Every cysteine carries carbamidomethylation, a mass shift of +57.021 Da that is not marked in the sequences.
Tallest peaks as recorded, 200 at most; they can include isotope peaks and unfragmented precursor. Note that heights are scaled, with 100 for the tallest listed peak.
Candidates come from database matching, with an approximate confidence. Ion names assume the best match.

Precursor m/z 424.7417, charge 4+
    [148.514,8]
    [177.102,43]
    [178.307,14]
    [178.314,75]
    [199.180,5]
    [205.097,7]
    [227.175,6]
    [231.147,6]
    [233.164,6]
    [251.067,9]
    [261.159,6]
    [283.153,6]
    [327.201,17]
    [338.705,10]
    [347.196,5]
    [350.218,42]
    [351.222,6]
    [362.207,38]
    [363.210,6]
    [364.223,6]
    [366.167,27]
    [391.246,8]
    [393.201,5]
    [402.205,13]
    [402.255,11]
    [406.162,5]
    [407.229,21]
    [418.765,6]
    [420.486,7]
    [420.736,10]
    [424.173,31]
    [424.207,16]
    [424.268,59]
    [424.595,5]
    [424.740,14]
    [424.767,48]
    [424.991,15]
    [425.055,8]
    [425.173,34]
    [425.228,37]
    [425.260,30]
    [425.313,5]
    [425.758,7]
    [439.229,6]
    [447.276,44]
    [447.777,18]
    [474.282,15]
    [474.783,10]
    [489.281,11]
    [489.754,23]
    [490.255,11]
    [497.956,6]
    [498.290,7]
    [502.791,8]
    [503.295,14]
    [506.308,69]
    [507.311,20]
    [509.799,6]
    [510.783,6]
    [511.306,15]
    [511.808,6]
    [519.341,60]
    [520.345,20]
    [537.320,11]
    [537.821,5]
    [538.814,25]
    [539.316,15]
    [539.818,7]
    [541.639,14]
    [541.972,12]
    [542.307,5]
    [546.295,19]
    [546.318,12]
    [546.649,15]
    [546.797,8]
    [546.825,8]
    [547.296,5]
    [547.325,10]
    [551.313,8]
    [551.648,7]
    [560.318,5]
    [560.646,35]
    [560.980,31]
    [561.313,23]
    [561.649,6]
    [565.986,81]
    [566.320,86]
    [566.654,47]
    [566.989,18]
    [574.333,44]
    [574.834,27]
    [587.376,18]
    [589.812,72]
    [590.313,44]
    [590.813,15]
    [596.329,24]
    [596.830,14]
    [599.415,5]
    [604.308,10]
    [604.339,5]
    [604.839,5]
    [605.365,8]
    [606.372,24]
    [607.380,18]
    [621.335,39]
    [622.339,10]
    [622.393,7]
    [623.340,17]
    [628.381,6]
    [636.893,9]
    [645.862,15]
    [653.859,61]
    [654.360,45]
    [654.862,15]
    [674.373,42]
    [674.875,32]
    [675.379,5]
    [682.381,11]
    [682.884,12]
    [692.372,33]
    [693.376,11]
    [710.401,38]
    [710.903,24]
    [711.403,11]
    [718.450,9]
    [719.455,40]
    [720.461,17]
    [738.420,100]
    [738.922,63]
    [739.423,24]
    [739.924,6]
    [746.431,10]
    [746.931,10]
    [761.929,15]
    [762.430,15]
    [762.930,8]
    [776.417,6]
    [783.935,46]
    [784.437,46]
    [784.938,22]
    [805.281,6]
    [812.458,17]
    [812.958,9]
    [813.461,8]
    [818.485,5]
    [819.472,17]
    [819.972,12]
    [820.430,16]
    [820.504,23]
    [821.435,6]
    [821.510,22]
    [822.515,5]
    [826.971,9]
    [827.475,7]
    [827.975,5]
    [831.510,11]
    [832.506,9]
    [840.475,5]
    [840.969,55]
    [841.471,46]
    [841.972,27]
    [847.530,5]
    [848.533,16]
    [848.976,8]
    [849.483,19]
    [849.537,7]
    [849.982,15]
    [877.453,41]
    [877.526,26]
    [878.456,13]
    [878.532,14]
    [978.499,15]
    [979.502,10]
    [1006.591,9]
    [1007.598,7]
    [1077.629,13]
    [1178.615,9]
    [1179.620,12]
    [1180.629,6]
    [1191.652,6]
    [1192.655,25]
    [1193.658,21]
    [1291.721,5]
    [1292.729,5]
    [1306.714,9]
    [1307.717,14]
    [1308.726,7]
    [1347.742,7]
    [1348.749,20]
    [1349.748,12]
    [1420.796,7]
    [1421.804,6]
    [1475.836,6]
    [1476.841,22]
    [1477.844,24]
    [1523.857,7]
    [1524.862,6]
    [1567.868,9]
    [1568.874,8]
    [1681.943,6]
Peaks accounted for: 622.393 y5, 418.765 y7(2+) +TL, 447.276 y8(2+) +G, 511.306 y9(2+) +Q, 604.339 y11(2+) +DA, 682.381 y13(2+) +GV, 746.431 y14(2+) +K, 497.956 y14(3+), 391.246 z3 +IFK, 519.341 z4 +K, 606.372 z5 +S, 719.455 z6 +L, 877.526 z8 +GT, 503.295 z9(2+) +Q, 538.814 z10(2+) +A, 1191.652 z11 +D, 596.329 z11(2+), 645.862 z12(2+) +V, 1347.742 z13 +G, 674.373 z13(2+), 1475.836 z14 +K, 738.420 z14(2+), 541.639 z15(3+) +F, 205.097 b2 +GF, 489.281 b5 +KGV, 604.308 b6 +D, 402.205 b8(2+) +AQ, 350.218 c3 +GFK, 506.308 c5 +GV, 621.335 c6 +D, 692.372 c7 +A, 877.453 c9 +QG, 439.229 c9(2+), 978.499 c10 +T, 489.754 c10(2+), 546.295 c11(2+) +L, 1178.615 c12 +S, 589.812 c12(2+), 710.401 c14(2+) +KI, 783.935 c15(2+) +F, 605.365 y5-NH3, 718.450 y6-NH3, 502.791 y9-NH3(2+), 520.345 z4+H, 607.380 z5+H, 720.461 z6+H, 821.510 z7+H, 878.532 z8+H, 1006.591 z9+H, 1077.629 z10+H, 1192.655 z11+H, 1291.721 z12+H, 1348.749 z13+H, 1476.841 z14+H, 393.201 b8-H2O(2+), 177.102 a2, 420.486 parent-NH3(4+), 424.740 parent(4+), 565.986 parent(3+), 233.164 internal IF-CO, 261.159 internal IF, 351.222 c3 M+1, 420.736 parent-NH3(4+) M+1, 424.991 parent(4+) M+1, 447.777 y8(2+) M+1, 490.255 c10(2+) M+1, 498.290 y14(3+) M+1, 507.311 c5 M+1, 511.808 y9(2+) M+1, 539.316 z10(2+) M+1, 539.818 z10(2+) M+2, 541.972 z15(3+) M+1, 542.307 z15(3+) M+2, 546.797 c11(2+) M+1, 547.296 c11(2+) M+2, 566.320 parent(3+) M+1, 566.654 parent(3+) M+2, 566.989 parent(3+) M+3, 590.313 c12(2+) M+1, 590.813 c12(2+) M+2, 596.830 z11(2+) M+1, 604.839 y11(2+) M+1, 622.339 c6 M+1, 674.875 z13(2+) M+1, 675.379 z13(2+) M+2, 682.884 y13(2+) M+1, 693.376 c7 M+1, 710.903 c14(2+) M+1, 711.403 c14(2+) M+2, 738.922 z14(2+) M+1, 739.423 z14(2+) M+2, 739.924 z14(2+) M+3, 746.931 y14(2+) M+1, 784.437 c15(2+) M+1, 784.938 c15(2+) M+2, 822.515 z7+H M+1, 878.456 c9 M+1, 979.502 c10 M+1, 1007.598 z9+H M+1, 1179.620 c12 M+1, 1180.629 c12 M+2, 1193.658 z11+H M+1, 1292.729 z12+H M+1, 1349.748 z13+H M+1, 1477.844 z14+H M+1
What it could be: {"GFKGVDAQGTLSKIFK": 0.99}
Modifications: none
Precursor mass error: +1.3 ppm
Share of listed intensity explained: 59%
Backbone bonds with an ion: 15 of 15
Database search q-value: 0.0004
Species: Homo sapiens
Order taken from the database: none

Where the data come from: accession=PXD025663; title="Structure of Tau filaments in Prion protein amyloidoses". Sample source (organism): Homo sapiens. Protein digestion was performed with trypsin. The measurements used Orbitrap Fusion Lumos as the mass spectrometer and EThcD for fragmentation.